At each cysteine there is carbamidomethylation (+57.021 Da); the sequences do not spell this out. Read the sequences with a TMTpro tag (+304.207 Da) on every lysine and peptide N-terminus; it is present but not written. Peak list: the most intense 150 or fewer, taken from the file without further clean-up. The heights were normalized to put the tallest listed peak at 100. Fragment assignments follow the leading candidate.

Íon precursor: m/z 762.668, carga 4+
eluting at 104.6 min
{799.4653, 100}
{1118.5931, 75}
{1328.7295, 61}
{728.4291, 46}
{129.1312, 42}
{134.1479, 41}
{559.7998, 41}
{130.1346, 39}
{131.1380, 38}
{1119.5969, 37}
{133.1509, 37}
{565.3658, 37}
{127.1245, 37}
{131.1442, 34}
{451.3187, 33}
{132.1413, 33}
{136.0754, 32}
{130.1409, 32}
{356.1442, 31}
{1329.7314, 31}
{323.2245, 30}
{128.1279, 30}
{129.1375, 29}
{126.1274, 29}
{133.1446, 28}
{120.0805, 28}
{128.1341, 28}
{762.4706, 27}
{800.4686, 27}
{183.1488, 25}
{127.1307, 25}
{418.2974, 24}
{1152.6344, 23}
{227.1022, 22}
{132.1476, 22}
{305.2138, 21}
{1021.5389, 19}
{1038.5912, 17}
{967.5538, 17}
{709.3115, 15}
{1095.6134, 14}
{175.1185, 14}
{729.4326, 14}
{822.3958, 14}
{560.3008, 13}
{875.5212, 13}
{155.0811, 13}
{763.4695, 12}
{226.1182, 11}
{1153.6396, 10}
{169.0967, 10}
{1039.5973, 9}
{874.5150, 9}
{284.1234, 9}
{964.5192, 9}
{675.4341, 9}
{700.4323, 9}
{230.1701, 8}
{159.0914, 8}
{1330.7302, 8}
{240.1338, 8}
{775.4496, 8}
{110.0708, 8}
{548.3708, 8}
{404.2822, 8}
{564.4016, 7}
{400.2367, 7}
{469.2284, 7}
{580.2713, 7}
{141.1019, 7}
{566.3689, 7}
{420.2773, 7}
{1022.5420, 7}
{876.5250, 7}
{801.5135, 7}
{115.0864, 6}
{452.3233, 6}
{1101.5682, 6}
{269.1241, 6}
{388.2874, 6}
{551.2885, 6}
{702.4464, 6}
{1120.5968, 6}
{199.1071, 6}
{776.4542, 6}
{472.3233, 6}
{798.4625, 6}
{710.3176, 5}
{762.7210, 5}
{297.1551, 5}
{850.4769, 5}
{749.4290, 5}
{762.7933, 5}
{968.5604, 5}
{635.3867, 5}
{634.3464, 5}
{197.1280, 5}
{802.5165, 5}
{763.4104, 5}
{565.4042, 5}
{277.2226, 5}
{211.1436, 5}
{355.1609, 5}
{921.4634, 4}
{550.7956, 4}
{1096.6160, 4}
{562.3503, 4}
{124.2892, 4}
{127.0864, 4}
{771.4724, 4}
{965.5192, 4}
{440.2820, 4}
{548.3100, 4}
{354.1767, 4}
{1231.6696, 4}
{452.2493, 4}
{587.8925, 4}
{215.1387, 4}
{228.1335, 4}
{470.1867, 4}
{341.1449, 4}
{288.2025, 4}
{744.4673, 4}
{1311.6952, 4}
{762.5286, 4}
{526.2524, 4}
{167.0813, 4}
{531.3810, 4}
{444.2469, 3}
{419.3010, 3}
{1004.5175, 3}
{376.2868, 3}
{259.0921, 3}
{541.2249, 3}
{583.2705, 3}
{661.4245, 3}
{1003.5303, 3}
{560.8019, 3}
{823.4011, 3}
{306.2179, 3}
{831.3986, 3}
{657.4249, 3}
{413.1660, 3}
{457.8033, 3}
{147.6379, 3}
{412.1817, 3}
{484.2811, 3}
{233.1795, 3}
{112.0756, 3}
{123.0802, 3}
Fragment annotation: 175.1185 y1; 288.2025 y2; 472.3233 y4; 635.3867 y5; 749.4290 y6; 850.4769 y7; 964.5192 y8; 1021.5389 y9; 1118.5931 y10; 559.7998 y10(2+); 1231.6696 y11; 1328.7295 y12; 418.2974 b1; 565.3658 b2; 728.4291 b3; 799.4653 b4; 967.5538 b6; 1038.5912 b7; 1095.6134 b8; 1152.6344 b9; 1003.5303 y9-H2O; 1004.5175 y9-NH3; 1101.5682 y10-NH3; 550.7956 y10-H2O(2+); 551.2885 y10-NH3(2+); 1311.6952 y12-NH3; 700.4323 a3; 771.4724 a4; 127.0864 int(GP-CO); 141.1019 int(AP-CO); 155.0811 int(GP); 169.0967 int(AP); 183.1488 int(PI-CO); 197.1280 int(VP); 199.1071 int(PE-CO); 211.1436 int(PI); 227.1022 int(PE); 240.1338 int(APA); 259.0921 int(EE); 269.1241 int(PGN); 284.1234 int(GPE); 297.1551 int(PAAG); 341.1449 int(GGPE); 354.1767 int(PAAGG); 356.1442 int(PEE); 413.1660 int(GPEE); 469.2284 int(PEEL); 120.0805 immonium F; 136.0754 immonium Y; 305.2138 whole tag; 126.1274 tag reporter; 127.1245 tag reporter; 127.1307 tag reporter; 128.1279 tag reporter; 128.1341 tag reporter; 129.1312 tag reporter; 129.1375 tag reporter; 130.1346 tag reporter; 130.1409 tag reporter; 131.1380 tag reporter; 131.1442 tag reporter; 132.1413 tag reporter; 132.1476 tag reporter; 133.1446 tag reporter; 133.1509 tag reporter; 134.1479 tag reporter; 306.2179 whole tag+i; 419.3010 b1+i; 560.3008 y10(2+)+i; 560.8019 y10(2+)+2i; 566.3689 b2+i; 729.4326 b3+i; 800.4686 b4+i; 965.5192 y8+i; 968.5604 b6+i; 1022.5420 y9+i; 1039.5973 b7+i; 1096.6160 b8+i; 1119.5969 y10+i; 1120.5968 y10+2i; 1153.6396 b9+i; 1329.7314 y12+i; 1330.7302 y12+2i
Candidate: LFYAPAAGGPEELVPIPGNTNYAILR (0.99)
Formula: C136[13C]7H220N32[15N]2O39
Explained intensity: 78%
Bond coverage: 19 of 25
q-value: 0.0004
Protein match: Collagen alpha-1(XII) chain (COL12A1, Q99715)
Taxon: Homo sapiens
Precursor neutral mass: 3046.643 Da

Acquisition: Species: Homo sapiens. Proteins were proteolysed with trypsin. Setup: Orbitrap Exploris 480, HCD.